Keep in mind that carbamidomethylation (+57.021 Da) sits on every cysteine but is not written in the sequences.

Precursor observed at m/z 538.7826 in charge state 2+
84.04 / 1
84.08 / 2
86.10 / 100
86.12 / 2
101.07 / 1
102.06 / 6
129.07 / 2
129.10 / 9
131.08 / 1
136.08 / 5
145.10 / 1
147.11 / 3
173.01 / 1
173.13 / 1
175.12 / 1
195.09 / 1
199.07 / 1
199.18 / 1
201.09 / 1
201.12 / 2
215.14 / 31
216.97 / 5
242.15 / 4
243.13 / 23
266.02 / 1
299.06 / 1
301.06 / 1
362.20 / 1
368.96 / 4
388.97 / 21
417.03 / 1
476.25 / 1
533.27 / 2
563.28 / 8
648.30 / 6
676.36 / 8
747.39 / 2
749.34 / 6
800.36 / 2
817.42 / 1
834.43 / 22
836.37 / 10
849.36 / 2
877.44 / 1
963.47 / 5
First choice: IESALSNTNK
Confidence: 0.99
Runners-up: none
Mods: none
Chemical formula: C44H77N13O18
Precursor error: -0.3 ppm
Intensity explained: 72%
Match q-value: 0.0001
From protein: Uncharacterized protein (THAPSDRAFT_10417, B8LCK9)
Position in protein: 150-159
Observed mass: 1075.551 Da
Identified fragments:
84.04 / 1 Imm-E-H2O
84.08 / 2 Imm-K-NH3
86.10 / 100 Imm-L/I
86.12 / 2 unassigned
101.07 / 1 unassigned
102.06 / 6 Imm-E
129.07 / 2 unassigned
129.10 / 9 y1-H2O
131.08 / 1 unassigned
136.08 / 5 unassigned
145.10 / 1 unassigned
147.11 / 3 y1
173.01 / 1 unassigned
173.13 / 1 internal LS-CO
175.12 / 1 unassigned
195.09 / 1 unassigned
199.07 / 1 unassigned
199.18 / 1 unassigned
201.09 / 1 unassigned
201.12 / 2 internal LS
215.14 / 31 a2
216.97 / 5 unassigned
242.15 / 4 unassigned
243.13 / 23 b2
266.02 / 1 unassigned
299.06 / 1 unassigned
301.06 / 1 unassigned
362.20 / 1 y3
368.96 / 4 unassigned
388.97 / 21 unassigned
417.03 / 1 unassigned
476.25 / 1 y4
533.27 / 2 unassigned
563.28 / 8 y5
648.30 / 6 unassigned
676.36 / 8 y6
747.39 / 2 y7
749.34 / 6 unassigned
800.36 / 2 unassigned
817.42 / 1 y8-NH3
834.43 / 22 y8
836.37 / 10 unassigned
849.36 / 2 unassigned
877.44 / 1 unassigned
963.47 / 5 y9

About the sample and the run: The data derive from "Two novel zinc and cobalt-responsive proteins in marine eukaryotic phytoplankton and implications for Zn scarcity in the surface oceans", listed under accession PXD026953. The study asks how marine diatoms respond at the proteome level to scarce zinc and cobalt, and identifies two Zn/Co responsive proteins (ZCRP-A and ZCRP-B). In this dataset, Thalassiosira pseudonana cultures grown with added zinc (no cobalt) or with a range of added cobalt (no zinc) were analysed by label-free global proteomics. Recorded for this sample: organism: Thalassiosira pseudonana; strain: CCMP1335; material: whole cells; treatment: zinc added (no cobalt); time: log phase; medium: EDTA-buffered trace metal seawater medium. Protease used: trypsin. The peptides were measured on Q Exactive.